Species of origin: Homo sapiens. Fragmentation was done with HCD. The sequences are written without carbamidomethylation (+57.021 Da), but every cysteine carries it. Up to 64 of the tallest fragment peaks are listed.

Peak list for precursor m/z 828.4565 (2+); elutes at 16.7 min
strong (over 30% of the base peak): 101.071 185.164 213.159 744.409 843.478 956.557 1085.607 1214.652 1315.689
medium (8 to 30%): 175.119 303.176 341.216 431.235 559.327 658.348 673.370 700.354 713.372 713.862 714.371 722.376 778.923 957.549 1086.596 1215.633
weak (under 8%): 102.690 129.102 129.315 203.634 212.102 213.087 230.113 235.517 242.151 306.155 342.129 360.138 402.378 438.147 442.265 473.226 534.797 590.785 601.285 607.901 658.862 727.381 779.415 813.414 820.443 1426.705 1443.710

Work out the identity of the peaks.
175.119 (y1), 303.176 (y2), 431.235 (y3), 559.327 (y4), 673.370 (y5), 744.409 (y6), 843.478 (y7), 956.557 (y8), 1085.607 (y9), 1214.652 (y10), 1315.689 (y11), 658.348 (y11 2+), 722.376 (y12 2+), 778.923 (y13 2+), 213.159 (b2), 341.216 (b3), 442.265 (b4), 700.354 (b6), 727.381 (y6-NH3), 534.797 (y9-NH3 2+), 1426.705 (y12-NH3), 713.372 (y12-H2O 2+), 713.862 (y12-NH3 2+), 185.164 (a2), 212.102 (int(QT-H2O)), 230.113 (int(QT)), 242.151 (int(LQ)), 342.129 (int(TEE-H2O)), 360.138 (int(TEE)), 473.226 (int(TEEL)), 101.071 (Imm-Q)

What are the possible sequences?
{"VLQTEELVANKQQR": "99%"}

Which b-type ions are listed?
b2, b3, b4 and b6.